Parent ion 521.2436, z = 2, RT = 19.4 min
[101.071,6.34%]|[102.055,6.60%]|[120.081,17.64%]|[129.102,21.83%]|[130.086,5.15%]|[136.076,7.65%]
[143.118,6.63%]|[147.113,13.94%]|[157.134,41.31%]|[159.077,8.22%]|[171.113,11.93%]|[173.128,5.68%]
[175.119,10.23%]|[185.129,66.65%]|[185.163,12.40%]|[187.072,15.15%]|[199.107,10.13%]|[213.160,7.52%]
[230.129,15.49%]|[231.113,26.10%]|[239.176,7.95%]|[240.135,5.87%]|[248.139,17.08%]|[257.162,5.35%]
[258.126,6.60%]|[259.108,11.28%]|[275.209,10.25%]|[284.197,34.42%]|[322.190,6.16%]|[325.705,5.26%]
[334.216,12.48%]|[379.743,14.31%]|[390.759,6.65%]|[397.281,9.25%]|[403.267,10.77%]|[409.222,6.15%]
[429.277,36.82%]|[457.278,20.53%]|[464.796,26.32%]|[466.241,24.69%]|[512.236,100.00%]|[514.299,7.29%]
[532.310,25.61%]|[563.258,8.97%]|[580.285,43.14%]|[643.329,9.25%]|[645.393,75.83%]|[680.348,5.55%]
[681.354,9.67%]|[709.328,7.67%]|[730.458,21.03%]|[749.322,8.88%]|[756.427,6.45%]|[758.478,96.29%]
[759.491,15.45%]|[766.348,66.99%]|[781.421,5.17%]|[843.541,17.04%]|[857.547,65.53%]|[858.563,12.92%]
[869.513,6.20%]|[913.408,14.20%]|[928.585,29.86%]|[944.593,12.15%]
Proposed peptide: QFGENGSFR, confident, 99%
Molecular formula: C45H64N14O15
Theoretical neutral mass: 1040.4676 Da
Precursor error: +4.9 ppm
Explained intensity: 28%
Bond coverage: 7 of 8
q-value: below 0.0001
Observed mass: 1040.473 Da
Ion assignments: precursor-18^2+ = 512.236 | y7 = 766.348 | y5 = 580.285 | y4 = 466.241 | F immonium = 120.081 | a2 = 248.139 | b2-17 = 259.108 | y1 = 175.119 | y5-17 = 563.258 | y7-17 = 749.322 | y6 = 709.328 | b2-18 = 258.126 | E immonium = 102.055 | a1 = 101.071 | y2 = 322.190 | y3 = 409.222
Likely also present: LAVLLEQKK (2+), giving y1 = 147.113 | b2 = 185.129 | y2 = 275.209 | b3 = 284.197 | b4 = 397.281 | y3 = 403.267 | y4 = 532.310 | y5 = 645.393 | y6 = 758.478 | y7 = 857.547 | y8 = 928.585

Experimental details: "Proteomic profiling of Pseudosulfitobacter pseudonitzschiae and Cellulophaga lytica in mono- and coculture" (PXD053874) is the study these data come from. Species listed for the study: Cellulophaga lytica and Pseudosulfitobacter pseudonitzschiae. Sample conditions: material: cells from agar colonies; medium: RMAR agar (1.2% agar). Digestion of the proteins employed trypsin. Fragmentation: HCD; instrument: Orbitrap Exploris 480.